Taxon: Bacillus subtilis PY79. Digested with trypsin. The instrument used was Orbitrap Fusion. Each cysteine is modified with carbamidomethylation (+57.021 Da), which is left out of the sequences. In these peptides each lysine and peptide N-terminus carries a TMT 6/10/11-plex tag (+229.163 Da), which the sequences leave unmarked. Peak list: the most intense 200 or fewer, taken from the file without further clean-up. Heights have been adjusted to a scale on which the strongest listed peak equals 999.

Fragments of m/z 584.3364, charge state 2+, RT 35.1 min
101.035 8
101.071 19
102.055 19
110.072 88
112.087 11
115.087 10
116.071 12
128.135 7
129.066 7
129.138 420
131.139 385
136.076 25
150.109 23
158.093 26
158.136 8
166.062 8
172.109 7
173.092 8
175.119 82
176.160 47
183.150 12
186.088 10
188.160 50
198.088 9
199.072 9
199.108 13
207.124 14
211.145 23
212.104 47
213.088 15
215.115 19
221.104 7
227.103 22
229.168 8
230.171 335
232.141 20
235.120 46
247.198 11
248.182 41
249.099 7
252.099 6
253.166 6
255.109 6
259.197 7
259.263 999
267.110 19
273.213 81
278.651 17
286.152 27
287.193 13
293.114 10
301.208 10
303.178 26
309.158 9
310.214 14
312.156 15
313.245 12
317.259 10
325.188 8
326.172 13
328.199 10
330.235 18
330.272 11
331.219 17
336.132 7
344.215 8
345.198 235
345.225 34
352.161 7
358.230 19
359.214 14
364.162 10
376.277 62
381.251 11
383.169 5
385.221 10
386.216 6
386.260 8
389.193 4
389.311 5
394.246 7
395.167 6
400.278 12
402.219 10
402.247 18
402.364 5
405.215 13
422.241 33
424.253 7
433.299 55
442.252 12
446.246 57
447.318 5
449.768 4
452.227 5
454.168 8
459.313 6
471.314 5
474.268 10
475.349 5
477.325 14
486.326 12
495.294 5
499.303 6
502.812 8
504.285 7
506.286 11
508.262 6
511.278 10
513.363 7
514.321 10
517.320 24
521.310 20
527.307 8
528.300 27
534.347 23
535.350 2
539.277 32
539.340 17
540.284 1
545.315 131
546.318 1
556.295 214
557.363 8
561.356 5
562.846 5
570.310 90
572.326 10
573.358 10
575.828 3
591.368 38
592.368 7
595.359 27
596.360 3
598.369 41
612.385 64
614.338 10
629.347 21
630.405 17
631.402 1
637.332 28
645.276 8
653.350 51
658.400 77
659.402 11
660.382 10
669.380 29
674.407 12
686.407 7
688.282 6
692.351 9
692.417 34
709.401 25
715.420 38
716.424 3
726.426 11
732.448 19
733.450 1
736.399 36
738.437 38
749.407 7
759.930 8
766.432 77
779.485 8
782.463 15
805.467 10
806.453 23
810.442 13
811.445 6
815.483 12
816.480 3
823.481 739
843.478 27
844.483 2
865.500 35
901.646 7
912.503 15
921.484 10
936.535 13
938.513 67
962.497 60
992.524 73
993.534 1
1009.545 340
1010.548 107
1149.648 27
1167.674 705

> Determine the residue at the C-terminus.
R (arginine).

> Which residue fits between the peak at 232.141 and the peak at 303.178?
The step is 71.037; alanine (A) has residue mass 71.037 and matches it.

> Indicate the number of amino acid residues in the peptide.
Number of residues: 9.

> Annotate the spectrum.
y8+ (823.481) | p+ (1167.674) | tag reporter (129.138) | tag reporter (131.139) | cleaved tag (230.171) | b1+ (345.198) | b3+ (556.295) | y1+ (175.119) | b5+ (766.432) | y6+ (612.385) | b4+ (653.350) | a5+ (738.437) | b6+ (865.500) | internal-PNPL (422.241) | a3+ (528.300) | y3-NH3+ (286.152) | y6-NH3+ (595.359) | y1-NH3+ (158.093) | y3+ (303.178) | y7-NH3+ (709.401) | y8-NH3+ (806.453) | internal-PNPLV (521.310) | y2+ (232.141) | y2-NH3+ (215.115) | y4+ (402.247) | internal-PLV (310.214) | b7+ (936.535) | b2+ (442.252) | immonium R-NH3 (112.087) | internal-PLVA (381.251) | y7+ (726.426) | y4-NH3+ (385.221) | internal-PNP (309.158) | internal-NPL (325.188) | tag reporter (128.135) | b5-NH3+ (749.407) | y6-NH3+ M+1 (596.360) | p-NH3++ (575.828)

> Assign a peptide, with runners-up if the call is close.
DPNPLVAGR [99%]
Probable co-eluting peptide: ESVIGQSQTGTGK, charge 3, m/z 584.00; its peaks: y1+ (376.277) | y2+ (433.299) | b2+ (446.246) | y3+ (534.347) | b3+ (545.315) | y4+ (591.368) | b4+ (658.400) | y5+ (692.417) | b5+ (715.420) | b6+ (843.478)